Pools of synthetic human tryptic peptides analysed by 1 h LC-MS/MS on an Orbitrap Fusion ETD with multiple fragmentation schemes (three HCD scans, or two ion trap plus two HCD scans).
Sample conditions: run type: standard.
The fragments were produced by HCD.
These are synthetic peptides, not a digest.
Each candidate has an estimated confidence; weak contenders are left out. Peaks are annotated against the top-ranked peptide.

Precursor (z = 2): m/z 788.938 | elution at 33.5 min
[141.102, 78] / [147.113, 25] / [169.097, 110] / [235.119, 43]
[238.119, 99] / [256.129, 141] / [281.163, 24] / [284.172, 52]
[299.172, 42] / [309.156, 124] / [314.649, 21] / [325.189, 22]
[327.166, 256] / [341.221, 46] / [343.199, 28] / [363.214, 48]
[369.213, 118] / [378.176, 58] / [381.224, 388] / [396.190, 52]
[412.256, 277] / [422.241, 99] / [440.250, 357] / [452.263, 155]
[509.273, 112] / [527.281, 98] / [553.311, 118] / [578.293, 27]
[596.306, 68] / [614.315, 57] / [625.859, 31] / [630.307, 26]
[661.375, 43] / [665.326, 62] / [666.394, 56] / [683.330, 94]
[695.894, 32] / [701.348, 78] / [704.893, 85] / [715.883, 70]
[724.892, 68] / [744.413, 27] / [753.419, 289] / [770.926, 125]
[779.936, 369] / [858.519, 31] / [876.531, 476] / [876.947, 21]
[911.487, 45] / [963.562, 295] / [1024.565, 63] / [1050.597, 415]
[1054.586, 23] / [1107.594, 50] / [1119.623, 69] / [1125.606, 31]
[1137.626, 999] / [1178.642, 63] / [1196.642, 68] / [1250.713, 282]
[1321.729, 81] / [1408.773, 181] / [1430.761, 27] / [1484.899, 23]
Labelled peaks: 141.10 a2, 147.11 y1, 169.10 b2, 235.12 int. PH, 238.12 b3-18, 256.13 b3, 284.17 y2, 299.17 a4, 309.16 b4-18, 327.17 b4, 363.21 y3-18, 369.21 int. PSAL, 381.22 y3, 412.26 a5, 422.24 b5-18, 440.25 b5, 452.26 y4, 509.27 b6-18, 527.28 b6, 553.31 y5, 596.31 b7-18, 614.32 b7, 625.86 y12^2+, 661.38 y13^2+, 666.39 y6, 683.33 b8-18, 695.89 y14-18^2+, 701.35 b8, 704.89 y14^2+, 715.88 b15^2+, 744.41 y15-18^2+, 753.42 y15^2+, 779.94 precursor-18^2+, 858.52 y8-18, 876.53 y8, 911.49 b10, 963.56 y9, 1024.57 b11, 1050.60 y10, 1107.59 b12-18, 1119.62 y11-18, 1125.61 b12, 1137.63 y11, 1178.64 b13-18, 1196.64 b13, 1250.71 y12, 1408.77 y14, 1430.76 b15
Sequence: APSALSSSPLLTAPHK
Probability correct: 0.99
Formula: C70H117N19O22
Calculated mass: 1575.8621 Da
Explained intensity: 91%
Measured neutral mass: 1575.861 Da
Residues the ladder does not order: P9-L10